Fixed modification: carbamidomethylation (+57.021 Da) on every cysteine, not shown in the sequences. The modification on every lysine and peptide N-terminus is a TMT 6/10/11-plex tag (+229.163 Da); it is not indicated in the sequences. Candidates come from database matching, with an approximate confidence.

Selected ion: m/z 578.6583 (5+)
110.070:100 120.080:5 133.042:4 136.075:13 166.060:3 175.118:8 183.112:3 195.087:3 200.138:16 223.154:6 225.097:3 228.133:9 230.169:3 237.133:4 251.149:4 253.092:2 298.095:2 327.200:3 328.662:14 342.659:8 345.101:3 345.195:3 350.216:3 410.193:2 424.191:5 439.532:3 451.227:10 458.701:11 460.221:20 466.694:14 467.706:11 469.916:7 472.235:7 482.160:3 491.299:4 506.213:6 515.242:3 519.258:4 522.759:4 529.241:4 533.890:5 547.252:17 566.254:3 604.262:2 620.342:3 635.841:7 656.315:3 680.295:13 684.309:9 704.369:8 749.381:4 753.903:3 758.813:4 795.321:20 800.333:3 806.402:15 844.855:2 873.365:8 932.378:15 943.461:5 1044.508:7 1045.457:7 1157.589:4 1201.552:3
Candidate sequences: {"DDSHYSLCHGDTAGVIHDNDFER": 0.99}
Calculated monoisotopic mass: 2888.2623 Da; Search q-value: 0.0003; Measured neutral mass: 2888.255 Da; Residues the ladder does not order: L7-C8, H9-D11, T12-A13, F21-E22
Peak assignments: 110.070: Imm-H, 460.221: b2, 795.321: y6, 547.252: b3, 932.378: y7, 466.694: y7++, 136.075: Imm-Y, 680.295: y5, 458.701: b6-H2O++, 467.706: b6++, 451.227: y3, 228.133: int AGV, 684.309: b4, 175.118: y1, 342.659: b4++, 873.365: b14++, 1045.457: y8, 223.154: int IH-CO, 506.213: b11+++, 120.080: Imm-F, 424.191: b5++, 251.149: int IH, 519.258: a3, 133.042: Imm-C(cam), 529.241: b3-H2O, 758.813: b11++, 345.195: b1, 515.242: b7-H2O++, 350.216: int VIH, 195.087: int HG, 1201.552: y10, 230.169: intact tag, 800.333: b12-H2O++, 566.254: y4, 656.315: a4, 482.160: int HDND, 345.101: int DND, 225.097: int SH, 844.855: b13++, 298.095: int CH, 604.262: b8++, 253.092: int HD

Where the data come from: Proteins were subjected to digestion with trypsin. The data were collected using HCD fragmentation.